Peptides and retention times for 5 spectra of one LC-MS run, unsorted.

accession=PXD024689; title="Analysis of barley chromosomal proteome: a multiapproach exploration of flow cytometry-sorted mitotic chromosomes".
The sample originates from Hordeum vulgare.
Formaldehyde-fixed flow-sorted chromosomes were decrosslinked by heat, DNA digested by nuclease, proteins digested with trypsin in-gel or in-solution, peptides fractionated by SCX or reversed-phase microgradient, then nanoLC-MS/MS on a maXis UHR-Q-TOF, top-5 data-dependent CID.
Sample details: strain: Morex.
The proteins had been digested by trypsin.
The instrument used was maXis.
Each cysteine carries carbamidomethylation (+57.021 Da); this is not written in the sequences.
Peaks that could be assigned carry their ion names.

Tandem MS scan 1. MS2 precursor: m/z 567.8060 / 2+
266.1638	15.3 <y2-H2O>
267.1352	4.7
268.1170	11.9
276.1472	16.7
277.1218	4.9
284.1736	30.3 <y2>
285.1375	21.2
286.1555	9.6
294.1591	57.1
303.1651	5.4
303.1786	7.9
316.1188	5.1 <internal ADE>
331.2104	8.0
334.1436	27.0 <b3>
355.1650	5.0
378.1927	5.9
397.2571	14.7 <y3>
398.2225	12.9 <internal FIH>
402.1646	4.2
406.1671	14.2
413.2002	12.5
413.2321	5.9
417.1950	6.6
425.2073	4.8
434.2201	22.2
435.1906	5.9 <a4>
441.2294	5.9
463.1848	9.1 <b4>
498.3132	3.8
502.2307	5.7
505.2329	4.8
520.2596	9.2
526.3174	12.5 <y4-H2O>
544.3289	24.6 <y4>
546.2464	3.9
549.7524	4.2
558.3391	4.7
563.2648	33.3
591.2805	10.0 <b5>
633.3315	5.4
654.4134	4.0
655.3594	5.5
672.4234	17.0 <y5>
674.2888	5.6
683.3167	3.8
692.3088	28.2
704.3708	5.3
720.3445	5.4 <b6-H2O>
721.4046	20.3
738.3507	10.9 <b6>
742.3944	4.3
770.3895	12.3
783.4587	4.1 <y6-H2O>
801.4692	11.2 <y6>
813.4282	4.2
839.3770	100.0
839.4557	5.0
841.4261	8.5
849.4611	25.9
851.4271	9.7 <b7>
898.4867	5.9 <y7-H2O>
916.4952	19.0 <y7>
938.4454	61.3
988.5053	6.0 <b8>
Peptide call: FADEKFIHK
Match confidence: 99%
Likely interfering peptide: FHQYQVVGR [z=2] - b2 at 285.1375 | y3 at 331.2104 | y5 at 558.3391 | y6 at 721.4046 | y7 at 849.4611
Recorded at 11.1 min

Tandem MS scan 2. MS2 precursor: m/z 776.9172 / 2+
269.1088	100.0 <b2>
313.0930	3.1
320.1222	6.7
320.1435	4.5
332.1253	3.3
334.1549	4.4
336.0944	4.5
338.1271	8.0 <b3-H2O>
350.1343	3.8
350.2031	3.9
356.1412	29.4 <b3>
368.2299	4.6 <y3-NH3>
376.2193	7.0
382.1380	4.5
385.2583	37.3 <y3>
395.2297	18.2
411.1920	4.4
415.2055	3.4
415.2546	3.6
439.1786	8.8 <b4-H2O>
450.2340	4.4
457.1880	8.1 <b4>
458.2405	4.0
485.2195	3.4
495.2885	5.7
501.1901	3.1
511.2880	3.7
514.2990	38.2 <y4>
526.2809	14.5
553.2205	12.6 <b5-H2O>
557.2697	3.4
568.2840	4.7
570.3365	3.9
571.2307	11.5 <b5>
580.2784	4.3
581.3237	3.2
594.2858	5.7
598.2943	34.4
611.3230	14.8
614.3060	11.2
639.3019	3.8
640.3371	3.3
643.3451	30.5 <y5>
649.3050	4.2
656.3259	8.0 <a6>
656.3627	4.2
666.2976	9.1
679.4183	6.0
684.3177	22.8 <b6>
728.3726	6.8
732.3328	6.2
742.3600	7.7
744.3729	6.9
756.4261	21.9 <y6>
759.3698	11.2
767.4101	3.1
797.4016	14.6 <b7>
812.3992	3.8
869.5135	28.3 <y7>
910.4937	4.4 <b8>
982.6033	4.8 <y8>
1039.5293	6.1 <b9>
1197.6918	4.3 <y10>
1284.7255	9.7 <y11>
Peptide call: MHSTNLLLEEPIR
Match confidence: 99%
Recorded at 41.4 min

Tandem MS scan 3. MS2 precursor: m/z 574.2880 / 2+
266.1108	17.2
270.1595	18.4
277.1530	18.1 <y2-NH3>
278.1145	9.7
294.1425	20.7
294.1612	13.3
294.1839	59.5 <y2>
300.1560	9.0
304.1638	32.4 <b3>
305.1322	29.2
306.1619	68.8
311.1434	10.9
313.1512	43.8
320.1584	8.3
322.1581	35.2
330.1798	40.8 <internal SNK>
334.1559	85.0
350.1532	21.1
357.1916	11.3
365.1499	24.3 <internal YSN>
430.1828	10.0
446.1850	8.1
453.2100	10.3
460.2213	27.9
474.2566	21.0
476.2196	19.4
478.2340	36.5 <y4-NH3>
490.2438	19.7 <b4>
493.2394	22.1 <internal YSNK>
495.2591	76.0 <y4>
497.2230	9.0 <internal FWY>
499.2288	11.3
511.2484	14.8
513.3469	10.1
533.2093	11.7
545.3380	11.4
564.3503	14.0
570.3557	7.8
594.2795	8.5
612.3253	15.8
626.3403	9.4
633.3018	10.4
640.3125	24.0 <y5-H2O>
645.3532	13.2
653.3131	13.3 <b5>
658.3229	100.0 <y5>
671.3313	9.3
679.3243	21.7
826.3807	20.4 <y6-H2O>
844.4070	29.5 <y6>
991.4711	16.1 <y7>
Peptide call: GVFWYSNKF
Match confidence: 99%
Recorded at 50.4 min

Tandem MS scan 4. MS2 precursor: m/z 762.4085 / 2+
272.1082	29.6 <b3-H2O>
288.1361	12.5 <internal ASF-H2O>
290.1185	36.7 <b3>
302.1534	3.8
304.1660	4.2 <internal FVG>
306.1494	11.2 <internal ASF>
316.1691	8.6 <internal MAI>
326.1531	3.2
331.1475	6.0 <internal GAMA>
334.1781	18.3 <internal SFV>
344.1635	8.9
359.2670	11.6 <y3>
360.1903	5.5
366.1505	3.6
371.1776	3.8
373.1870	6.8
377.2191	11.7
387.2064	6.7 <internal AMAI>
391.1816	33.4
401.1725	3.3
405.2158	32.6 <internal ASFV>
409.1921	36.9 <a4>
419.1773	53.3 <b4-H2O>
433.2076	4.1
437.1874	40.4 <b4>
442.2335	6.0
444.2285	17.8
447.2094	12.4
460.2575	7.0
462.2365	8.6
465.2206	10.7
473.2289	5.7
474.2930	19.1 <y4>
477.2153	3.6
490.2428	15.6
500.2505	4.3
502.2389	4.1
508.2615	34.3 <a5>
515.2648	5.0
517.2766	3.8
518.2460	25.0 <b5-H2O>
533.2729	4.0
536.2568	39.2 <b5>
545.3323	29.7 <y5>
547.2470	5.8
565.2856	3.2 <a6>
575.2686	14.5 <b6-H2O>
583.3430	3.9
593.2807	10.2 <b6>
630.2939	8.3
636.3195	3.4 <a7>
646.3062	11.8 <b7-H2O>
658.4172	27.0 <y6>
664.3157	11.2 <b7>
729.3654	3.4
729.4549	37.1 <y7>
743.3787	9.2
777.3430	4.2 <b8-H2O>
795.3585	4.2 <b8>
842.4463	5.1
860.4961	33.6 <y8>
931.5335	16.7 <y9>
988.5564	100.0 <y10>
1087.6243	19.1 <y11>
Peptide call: MASFVGAMAIADLVK
Match confidence: 99%
Recorded at 62.1 min

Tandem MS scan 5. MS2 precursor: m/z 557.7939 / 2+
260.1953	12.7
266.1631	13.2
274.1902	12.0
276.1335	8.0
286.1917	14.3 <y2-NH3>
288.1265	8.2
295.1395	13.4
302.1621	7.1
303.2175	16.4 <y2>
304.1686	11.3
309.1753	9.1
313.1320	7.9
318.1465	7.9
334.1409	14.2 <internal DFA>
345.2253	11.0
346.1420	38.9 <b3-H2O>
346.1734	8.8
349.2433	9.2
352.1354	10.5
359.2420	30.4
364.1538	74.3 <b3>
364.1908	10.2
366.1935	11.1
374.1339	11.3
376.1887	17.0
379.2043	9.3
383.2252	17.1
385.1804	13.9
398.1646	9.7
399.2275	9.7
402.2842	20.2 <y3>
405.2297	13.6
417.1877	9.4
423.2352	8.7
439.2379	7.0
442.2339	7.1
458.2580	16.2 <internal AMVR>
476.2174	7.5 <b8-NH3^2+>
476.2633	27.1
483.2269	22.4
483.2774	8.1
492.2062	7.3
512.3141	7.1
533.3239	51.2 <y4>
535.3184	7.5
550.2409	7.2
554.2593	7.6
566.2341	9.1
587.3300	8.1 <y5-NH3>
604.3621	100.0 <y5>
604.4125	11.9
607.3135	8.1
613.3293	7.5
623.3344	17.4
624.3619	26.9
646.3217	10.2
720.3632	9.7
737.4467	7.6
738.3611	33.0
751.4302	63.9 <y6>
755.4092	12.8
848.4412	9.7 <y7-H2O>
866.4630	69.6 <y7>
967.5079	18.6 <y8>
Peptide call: FTDFAMVRK
Match confidence: 99%
Recorded at 25.4 min